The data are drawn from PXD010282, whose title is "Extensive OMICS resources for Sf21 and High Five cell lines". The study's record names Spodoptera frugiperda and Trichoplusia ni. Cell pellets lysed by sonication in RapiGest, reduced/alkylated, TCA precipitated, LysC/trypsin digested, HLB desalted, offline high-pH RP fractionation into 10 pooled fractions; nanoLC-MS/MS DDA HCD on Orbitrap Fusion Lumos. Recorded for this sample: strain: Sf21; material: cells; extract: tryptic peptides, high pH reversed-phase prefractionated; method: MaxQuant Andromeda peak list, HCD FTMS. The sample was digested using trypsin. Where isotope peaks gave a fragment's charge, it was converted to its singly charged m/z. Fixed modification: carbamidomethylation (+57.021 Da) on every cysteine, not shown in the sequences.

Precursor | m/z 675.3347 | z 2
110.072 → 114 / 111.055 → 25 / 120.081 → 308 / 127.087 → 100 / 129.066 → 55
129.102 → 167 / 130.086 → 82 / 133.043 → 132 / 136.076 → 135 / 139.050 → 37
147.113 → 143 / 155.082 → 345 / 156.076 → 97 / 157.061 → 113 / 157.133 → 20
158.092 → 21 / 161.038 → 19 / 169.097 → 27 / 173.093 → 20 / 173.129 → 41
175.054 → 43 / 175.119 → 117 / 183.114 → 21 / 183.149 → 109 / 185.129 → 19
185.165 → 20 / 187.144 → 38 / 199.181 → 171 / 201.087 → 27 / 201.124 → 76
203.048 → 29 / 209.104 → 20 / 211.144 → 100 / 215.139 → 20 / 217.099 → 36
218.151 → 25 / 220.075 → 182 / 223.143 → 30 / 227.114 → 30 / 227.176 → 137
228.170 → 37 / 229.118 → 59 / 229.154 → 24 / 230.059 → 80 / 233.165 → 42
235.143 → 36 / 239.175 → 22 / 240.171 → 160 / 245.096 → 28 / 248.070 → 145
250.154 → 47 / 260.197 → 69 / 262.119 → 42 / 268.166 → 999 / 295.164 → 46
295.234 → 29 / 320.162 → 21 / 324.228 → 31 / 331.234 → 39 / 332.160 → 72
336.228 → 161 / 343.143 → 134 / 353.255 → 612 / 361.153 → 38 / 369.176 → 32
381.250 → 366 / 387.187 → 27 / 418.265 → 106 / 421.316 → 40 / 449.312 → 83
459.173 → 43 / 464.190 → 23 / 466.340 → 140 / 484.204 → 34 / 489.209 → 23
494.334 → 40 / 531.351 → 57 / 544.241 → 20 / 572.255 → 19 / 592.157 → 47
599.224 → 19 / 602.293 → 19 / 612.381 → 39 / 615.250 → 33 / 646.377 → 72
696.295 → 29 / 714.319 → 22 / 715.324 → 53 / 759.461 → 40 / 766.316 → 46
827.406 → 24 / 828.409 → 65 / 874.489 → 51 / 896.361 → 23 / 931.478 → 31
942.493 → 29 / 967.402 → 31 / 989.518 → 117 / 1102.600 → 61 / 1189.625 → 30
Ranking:
* CSLDDIDLSALK (almost certain)
PTMs: only the fixed ones
Calculated monoisotopic mass: 1348.6544 Da
Precursor mass error: +0.3 ppm
Bonds covered: 11 of 11
Specificity: one end was not made by the enzyme
Residues whose order the peaks leave open: none
Ion assignments: 129.102 y1-18 | 130.086 y1-17 | 133.043 a1 | 147.113 y1 | 220.075 a2 | 230.059 b2-18 | 248.070 b2 | 260.197 y2 | 331.234 y3 | 343.143 b3-18 | 361.153 b3 | 418.265 y4 | 531.351 y5 | 646.377 y6 | 759.461 y7 | 874.489 y8 | 989.518 y9 | 1102.600 y10 | 1189.625 y11